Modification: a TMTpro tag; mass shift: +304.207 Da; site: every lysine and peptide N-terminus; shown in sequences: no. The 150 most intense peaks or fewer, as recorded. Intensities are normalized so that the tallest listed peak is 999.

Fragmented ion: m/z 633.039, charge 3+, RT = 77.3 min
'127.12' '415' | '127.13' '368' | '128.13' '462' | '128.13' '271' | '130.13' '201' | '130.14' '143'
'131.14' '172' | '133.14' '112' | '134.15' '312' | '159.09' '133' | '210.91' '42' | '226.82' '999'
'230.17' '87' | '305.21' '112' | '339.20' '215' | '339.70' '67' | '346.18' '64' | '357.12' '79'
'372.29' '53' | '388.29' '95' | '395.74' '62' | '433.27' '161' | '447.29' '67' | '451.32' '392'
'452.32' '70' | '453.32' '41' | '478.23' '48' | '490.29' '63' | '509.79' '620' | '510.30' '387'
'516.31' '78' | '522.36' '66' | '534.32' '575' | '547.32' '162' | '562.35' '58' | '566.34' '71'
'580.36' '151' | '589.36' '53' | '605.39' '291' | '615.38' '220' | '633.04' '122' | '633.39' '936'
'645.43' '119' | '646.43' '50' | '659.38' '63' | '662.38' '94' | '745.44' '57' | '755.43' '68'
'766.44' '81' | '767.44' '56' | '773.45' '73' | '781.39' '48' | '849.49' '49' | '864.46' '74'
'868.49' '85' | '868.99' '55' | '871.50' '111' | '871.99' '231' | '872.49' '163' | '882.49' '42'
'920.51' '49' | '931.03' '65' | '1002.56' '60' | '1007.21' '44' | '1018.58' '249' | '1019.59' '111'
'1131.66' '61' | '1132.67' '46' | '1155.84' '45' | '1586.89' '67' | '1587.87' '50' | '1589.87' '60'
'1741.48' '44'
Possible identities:
1. RTDIIDIWEK (very high)
Modified residues: only the fixed ones; Calculated mass: 1896.0966 Da; Intensity explained: 49%; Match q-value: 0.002; Organism: Bdellovibrio bacteriovorus; Measured neutral mass: 1896.095 Da
Annotated peaks: {"127.12": "reporter ion", "127.13": "reporter ion", "128.13": "reporter ion", "128.13": "reporter ion", "130.13": "reporter ion", "130.14": "reporter ion", "131.14": "reporter ion", "133.14": "reporter ion", "134.15": "reporter ion", "159.09": "W immonium", "305.21": "tag ion", "339.20": "b3^2+", "339.70": "b3^2+ isotope", "395.74": "b4^2+", "451.32": "y1", "452.32": "y1 isotope", "453.32": "y1 2nd isotope", "509.79": "b6^2+", "510.30": "b6^2+ isotope", "562.35": "y2-18", "566.34": "b7^2+", "580.36": "y2", "633.04": "precursor^3+", "659.38": "b8^2+", "766.44": "y3", "767.44": "y3 isotope", "773.45": "b4-17", "1018.58": "b6", "1019.59": "b6 isotope", "1131.66": "b7", "1132.67": "b7 isotope"}

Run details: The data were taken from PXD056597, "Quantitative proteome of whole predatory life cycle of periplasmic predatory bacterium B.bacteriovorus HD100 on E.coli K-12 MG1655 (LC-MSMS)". Species of origin: Bdellovibrio bacteriovorus HD100. The sample: strain: HD100 and K-12 MG1655; material: cell pellet; genotype: wild type; medium: Ca/HEPES buffer. The protease used was trypsin. The peptides were measured on Orbitrap Fusion Lumos.